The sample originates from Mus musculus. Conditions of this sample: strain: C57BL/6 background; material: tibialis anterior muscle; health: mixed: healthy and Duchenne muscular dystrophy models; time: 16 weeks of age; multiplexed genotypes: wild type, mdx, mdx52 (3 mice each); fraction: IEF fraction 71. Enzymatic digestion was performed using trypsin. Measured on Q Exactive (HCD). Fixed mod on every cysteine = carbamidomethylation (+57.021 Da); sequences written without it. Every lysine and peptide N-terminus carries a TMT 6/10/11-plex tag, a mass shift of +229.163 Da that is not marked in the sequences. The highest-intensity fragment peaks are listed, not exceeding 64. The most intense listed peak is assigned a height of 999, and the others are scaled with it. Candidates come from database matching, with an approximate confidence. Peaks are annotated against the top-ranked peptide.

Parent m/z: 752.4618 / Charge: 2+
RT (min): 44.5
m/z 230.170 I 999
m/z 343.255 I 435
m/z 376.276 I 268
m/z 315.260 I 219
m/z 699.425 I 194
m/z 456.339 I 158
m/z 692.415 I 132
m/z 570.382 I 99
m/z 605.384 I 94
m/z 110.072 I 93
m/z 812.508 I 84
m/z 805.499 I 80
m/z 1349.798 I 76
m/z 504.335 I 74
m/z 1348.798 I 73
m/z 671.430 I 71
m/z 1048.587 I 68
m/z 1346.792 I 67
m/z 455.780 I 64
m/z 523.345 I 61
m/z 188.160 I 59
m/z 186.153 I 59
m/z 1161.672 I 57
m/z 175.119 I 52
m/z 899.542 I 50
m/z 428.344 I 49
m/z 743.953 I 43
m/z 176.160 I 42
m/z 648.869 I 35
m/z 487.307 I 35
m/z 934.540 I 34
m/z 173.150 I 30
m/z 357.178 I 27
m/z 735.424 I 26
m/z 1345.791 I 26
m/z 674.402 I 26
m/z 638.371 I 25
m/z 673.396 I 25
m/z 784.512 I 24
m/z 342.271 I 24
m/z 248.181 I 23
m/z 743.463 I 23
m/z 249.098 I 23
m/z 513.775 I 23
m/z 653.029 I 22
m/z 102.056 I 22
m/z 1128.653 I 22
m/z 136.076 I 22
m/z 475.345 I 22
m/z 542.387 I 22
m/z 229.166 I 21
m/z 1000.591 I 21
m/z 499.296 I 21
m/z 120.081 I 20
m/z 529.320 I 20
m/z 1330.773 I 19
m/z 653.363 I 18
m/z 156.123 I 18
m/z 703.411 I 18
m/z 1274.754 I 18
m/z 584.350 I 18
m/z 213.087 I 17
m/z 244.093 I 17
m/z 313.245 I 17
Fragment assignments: 102.056: immonium E, 230.170: tag ion, 244.093: int(NE), 315.260: a1, 343.255: b1, 357.178: int(INE), 376.276: y1, 428.344: a2, 456.339: b2, 487.307: y2-NH3, 504.335: y2, 542.387: a3, 570.382: b3, 605.384: y3, 671.430: a4, 674.402: y4-H2O, 692.415: y4, 699.425: b4, 743.463: prec-H2O^2+, 743.953: prec-NH3^2+, 784.512: a5, 805.499: y5, 812.508: b5, 899.542: b6, 934.540: y6, 1000.591: b7, 1048.587: y7, 1128.653: b8, 1161.672: y8
Candidates:
1. LINELSTQK, 0.99
Mods: only the fixed ones | Calculated monoisotopic mass: 1502.9074 Da | Precursor mass error: +1.1 ppm | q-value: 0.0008 | From protein: Myosin-4 (Myh4, Q5SX39) | Position in protein: 1273-1281 | Organism: Mus musculus | Neutral mass: 1502.909 Da | Order taken from the database: none